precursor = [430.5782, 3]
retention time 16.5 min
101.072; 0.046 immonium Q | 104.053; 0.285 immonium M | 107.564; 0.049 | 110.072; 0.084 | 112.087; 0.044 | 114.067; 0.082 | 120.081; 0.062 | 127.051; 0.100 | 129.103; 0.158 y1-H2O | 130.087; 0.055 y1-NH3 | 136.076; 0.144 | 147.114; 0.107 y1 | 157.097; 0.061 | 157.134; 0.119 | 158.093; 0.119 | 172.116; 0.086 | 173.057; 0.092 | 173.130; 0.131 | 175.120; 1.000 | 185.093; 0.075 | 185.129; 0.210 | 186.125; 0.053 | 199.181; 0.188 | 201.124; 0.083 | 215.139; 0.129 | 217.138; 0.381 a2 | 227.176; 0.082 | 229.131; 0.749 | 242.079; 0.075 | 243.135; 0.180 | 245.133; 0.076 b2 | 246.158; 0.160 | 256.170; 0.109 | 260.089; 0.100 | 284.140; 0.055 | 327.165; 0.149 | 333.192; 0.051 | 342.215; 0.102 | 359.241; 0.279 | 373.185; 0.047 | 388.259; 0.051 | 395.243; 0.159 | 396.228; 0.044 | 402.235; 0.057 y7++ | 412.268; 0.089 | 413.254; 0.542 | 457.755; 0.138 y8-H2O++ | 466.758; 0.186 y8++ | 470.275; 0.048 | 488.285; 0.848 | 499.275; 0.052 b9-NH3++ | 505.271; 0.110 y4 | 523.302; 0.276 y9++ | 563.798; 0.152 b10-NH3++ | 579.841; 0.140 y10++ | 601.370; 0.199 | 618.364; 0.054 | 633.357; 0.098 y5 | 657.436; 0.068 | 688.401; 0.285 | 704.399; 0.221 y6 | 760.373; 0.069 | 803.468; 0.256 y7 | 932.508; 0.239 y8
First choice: MLIEVAKTQEK
Match probability: 0.99
Chemical formula: C56H100N14O18S
Matched intensity: 29%
Stretches of unproven order: T8-E10

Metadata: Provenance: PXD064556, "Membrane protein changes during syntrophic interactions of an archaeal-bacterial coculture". The study covers Nitratidesulfovibrio vulgaris str. Hildenborough and Methanococcus maripaludis S2. Recorded for this sample: material: whole cells; medium: CCMA medium, anaerobic, 37 °C; time: stationary phase. Protein cleavage by trypsin. Instrument used: Orbitrap Exploris 480. Fragmentation used: HCD.